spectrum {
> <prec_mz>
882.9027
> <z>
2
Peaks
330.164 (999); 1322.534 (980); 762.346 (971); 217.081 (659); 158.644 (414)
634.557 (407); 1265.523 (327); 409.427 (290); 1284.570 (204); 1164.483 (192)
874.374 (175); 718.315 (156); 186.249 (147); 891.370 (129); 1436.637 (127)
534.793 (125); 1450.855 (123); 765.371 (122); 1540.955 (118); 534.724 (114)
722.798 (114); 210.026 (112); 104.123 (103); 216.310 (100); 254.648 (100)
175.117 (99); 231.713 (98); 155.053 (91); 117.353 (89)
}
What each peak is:
m/z 175.117: y1 +R
m/z 762.346: y6
m/z 891.370: y7 +E
m/z 1164.483: y10 +DSA
m/z 1265.523: y11 +T
m/z 1322.534: y12 +G
m/z 718.315: y13^2 +L
m/z 217.081: b2 +SE
m/z 330.164: b3 +L
m/z 874.374: parent-NH3^2
Proposed sequence: SELLGTDSAEPEM[+15.9949]DVR
Certainty: secure
Modified residues: oxidation on M13
Formula: C71H117N19O31S
Calculated monoisotopic mass: 1763.7884 Da
Mass error: +1.4 ppm
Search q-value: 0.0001

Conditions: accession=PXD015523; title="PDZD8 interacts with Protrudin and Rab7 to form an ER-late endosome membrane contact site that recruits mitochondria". Sample organism: Homo sapiens. Conditions of this sample: strain: HCT116; material: cells; treatment: DSP crosslinking; extract: immunoprecipitation, on-bead tryptic digest. Digestion enzyme: trypsin. The experiment used Q Exactive Plus as its mass spectrometer. Where isotope peaks gave a fragment's charge, it was converted to its singly charged m/z.